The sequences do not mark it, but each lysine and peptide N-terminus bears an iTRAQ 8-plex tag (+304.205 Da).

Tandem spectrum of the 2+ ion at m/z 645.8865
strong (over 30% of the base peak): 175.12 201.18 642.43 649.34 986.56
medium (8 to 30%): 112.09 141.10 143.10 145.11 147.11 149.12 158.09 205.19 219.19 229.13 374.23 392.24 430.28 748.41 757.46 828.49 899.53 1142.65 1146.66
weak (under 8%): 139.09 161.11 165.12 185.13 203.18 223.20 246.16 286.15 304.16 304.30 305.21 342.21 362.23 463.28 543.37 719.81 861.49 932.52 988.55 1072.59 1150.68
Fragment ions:
175.12 y1 +R
246.16 y2 +A
430.28 y4 +AL
543.37 y5 +I
642.43 y6 +V
757.46 y7 +D
828.49 y8 +A
899.53 y9 +A
392.24 b1 +S
463.28 b2 +A
649.34 b4 +AD
748.41 b5 +V
861.49 b6 +I
932.52 b7 +A
158.09 y1-NH3
229.13 y2-NH3
342.21 y3-NH3
185.13 int(IA)
112.09 immonium R-NH3
Rank 1: SAADVIALAR
Estimated confidence: very strong
Other possibilities: none found
Chemical formula: C49[13C]7H99N16[15N]O17; Monoisotopic mass: 1289.7610 Da; Bonds covered: 9 of 9; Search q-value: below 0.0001; Protein: Dihydropyrimidinase-related protein 2 (A0A3Q1EW07); Protein positions: 260-269; Protein's organism: Acanthochromis polyacanthus; Order not shown by the fragments: none

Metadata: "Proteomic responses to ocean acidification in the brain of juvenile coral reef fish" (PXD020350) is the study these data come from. The sample is from Acanthochromis polyacanthus. Recorded for this sample: material: whole brain; time: juvenile, 5 weeks old; extract: protein, tryptic peptides, SCX fractionated; mixed channels: control and elevated CO2 (short-term, long-term, inter-generational) for sensitive and tolerant parental phenotypes. Proteolytic enzyme: trypsin. The instrument in this experiment was Q Exactive HF.